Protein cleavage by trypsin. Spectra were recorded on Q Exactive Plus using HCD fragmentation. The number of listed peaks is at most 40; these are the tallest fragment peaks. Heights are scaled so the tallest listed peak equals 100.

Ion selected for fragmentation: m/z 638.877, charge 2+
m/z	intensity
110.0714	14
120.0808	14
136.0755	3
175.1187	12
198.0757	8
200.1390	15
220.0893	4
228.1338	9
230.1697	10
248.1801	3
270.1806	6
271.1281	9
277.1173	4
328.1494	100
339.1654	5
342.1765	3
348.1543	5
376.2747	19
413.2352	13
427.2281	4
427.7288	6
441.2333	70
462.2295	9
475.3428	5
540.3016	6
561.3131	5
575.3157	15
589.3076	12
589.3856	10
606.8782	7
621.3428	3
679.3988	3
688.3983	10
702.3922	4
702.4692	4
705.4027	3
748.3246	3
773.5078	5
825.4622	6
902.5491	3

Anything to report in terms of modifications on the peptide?
Yes, the peptide bears a TMT 6/10/11-plex tag on K9.

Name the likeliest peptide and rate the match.
NIFEAINVK[+229.1629]
P(correct): 99%

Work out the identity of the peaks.
376.2747	y(1)
475.3428	y(2)
589.3856	y(3)
702.4692	y(4)
773.5078	y(5)
902.5491	y(6)
228.1338	b(2)
200.1390	a(2)
120.0808	immonium F
230.1697	cleaved tag

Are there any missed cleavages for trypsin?
No missed sites.